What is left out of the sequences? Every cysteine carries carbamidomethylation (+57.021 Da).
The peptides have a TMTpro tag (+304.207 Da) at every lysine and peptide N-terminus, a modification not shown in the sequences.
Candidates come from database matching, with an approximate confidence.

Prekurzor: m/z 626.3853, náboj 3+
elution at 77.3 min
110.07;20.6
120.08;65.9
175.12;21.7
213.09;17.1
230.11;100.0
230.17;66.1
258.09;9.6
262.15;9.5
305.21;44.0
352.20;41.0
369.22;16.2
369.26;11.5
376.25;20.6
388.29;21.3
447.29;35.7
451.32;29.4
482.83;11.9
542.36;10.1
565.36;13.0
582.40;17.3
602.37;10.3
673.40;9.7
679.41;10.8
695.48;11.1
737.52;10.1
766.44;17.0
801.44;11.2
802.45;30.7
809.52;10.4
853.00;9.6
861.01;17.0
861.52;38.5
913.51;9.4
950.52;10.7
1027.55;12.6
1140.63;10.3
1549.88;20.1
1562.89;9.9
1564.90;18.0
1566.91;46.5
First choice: KINFSNNK, 0.99
Modifications: only the fixed ones
Molecular formula: C66[13C]21H144N16[15N]6O22
Precursor error: -0.6 ppm
Explained intensity: 27%
Bonds covered: 7 of 7
Protein match: Slit homolog 2 protein (SLIT2, O94813)
Organism: Homo sapiens
Measured neutral mass: 1876.134 Da
Residues whose order the peaks leave open: none
Assigned peaks: 120.08 = immonium F, 305.21 = intact tag, 369.26 = b1++, 451.32 = y1, 482.83 = b3++, 565.36 = y2, 679.41 = y3, 737.52 = b1, 766.44 = y4, 913.51 = y5, 1027.55 = y6, 1140.63 = y7

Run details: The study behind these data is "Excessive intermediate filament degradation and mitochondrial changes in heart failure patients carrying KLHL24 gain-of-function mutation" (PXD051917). The sample derives from Homo sapiens. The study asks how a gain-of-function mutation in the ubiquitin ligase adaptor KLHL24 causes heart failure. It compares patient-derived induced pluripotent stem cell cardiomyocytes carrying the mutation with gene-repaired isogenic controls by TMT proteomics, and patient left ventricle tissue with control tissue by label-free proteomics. Digested with trypsin. The peptide ions were fragmented by HCD; the mass spectrometer was Orbitrap Exploris 480.